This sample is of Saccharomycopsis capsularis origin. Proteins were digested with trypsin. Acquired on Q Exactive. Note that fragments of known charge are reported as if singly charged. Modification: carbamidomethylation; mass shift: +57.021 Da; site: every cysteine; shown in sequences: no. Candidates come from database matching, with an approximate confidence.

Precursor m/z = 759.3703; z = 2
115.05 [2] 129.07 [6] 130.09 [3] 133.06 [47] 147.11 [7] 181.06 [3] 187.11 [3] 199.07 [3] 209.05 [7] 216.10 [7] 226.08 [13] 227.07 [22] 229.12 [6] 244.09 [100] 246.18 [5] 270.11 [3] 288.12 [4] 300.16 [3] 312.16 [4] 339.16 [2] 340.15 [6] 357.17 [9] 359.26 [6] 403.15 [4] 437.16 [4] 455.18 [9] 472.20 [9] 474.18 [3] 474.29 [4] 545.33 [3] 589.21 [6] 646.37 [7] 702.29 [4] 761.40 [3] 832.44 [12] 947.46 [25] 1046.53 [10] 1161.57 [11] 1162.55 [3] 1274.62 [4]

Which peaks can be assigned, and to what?
147.11 [y1], 246.18 [y2], 359.26 [y3], 474.29 [y4], 545.33 [y5], 646.37 [y6], 761.40 [y7], 832.44 [y8], 947.46 [y9], 1046.53 [y10], 1161.57 [y11], 244.09 [b2], 357.17 [b3], 472.20 [b4], 130.09 [y1-NH3], 226.08 [b2-H2O], 227.07 [b2-NH3], 339.16 [b3-H2O], 340.15 [b3-NH3], 455.18 [b4-NH3], 216.10 [a2], 229.12 [internal LD], 270.11 [internal ADT-H2O], 288.12 [internal ADT], 403.15 [internal DADT]

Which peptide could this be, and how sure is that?
DQLDVDADTADLVK
Conf.: 99%